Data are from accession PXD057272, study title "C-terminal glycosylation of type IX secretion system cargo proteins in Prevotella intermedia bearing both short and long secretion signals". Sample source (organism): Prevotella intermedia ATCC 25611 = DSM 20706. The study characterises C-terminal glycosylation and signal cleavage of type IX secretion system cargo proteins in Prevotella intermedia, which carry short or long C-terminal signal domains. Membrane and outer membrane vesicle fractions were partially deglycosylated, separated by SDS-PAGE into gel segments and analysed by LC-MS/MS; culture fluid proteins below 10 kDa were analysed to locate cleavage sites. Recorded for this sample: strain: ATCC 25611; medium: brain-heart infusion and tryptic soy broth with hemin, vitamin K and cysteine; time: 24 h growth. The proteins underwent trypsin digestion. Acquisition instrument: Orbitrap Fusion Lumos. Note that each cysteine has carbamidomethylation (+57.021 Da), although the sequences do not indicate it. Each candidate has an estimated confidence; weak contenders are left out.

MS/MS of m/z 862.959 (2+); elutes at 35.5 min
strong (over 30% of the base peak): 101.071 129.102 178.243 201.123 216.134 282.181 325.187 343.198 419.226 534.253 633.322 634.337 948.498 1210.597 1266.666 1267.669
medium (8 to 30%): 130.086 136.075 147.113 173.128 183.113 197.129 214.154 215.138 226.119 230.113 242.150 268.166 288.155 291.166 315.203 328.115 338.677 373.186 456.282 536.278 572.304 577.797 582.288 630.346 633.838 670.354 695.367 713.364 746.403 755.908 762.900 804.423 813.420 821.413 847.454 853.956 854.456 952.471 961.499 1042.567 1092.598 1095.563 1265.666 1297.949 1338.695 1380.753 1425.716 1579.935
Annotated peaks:
129.102	y1-H2O
130.086	y1-NH3
147.113	y1
173.128	a2
183.113	b2-H2O
197.129	internal TI-H2O
201.123	b2
215.138	internal TI
216.134	y2-H2O
282.181	b3-H2O
288.155	internal TVS
291.166	y3
315.203	internal VSK
419.226	y5
534.253	y6
630.346	b6
633.322	y7
713.364	y14(2+)
746.403	y8
762.900	y15(2+)
804.423	y16-H2O(2+)
813.420	y16(2+)
847.454	y9
853.956	precursor-H2O(2+)
854.456	precursor-NH3(2+)
948.498	y10
961.499	b9-H2O
1092.598	b10
1095.563	y11
1210.597	y12
1338.695	y13
1425.716	y14
Candidate sequences:
1. VTVSKDFTTIVDGAGSK (0.50)
2. VTVSKDFTTLVDGAGSK (0.50)
I/L variants: identical fragment masses.